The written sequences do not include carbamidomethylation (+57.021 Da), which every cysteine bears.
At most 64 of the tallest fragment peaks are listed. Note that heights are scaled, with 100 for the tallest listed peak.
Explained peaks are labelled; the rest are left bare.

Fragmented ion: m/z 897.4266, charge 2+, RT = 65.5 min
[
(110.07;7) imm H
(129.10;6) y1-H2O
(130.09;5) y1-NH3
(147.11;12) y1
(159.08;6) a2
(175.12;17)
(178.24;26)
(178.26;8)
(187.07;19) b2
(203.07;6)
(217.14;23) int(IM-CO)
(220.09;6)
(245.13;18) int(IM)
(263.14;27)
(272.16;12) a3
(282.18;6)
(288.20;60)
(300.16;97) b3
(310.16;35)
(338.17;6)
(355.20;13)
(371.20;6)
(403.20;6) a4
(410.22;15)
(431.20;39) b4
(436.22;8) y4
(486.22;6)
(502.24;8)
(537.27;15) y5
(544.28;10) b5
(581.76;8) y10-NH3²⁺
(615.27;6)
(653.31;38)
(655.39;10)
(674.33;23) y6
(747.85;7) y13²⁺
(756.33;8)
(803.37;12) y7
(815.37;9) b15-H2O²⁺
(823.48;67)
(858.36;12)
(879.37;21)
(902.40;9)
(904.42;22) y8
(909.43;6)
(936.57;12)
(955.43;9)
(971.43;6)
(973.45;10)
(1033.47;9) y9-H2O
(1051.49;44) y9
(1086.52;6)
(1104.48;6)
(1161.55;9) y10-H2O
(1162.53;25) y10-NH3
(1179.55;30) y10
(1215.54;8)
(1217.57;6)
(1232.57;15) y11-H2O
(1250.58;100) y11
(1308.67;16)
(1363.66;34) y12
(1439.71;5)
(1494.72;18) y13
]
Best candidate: GEIMIAQFTEHTSAMK 90%
Elemental formula: C77H124N20O25S2
Precursor mass error: -5.7 ppm
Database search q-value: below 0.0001
Protein match: Transcription attenuation protein MtrB (Moth_1870, Q2RHB9)
Organism: Moorella thermoacetica
Precursor neutral mass: 1792.839 Da

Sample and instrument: Taxon: Moorella thermoacetica ATCC 39073. Experimental condition: strain: ATCC 39073. The proteins underwent trypsin digestion. Spectra were recorded on Orbitrap Fusion Lumos using HCD fragmentation.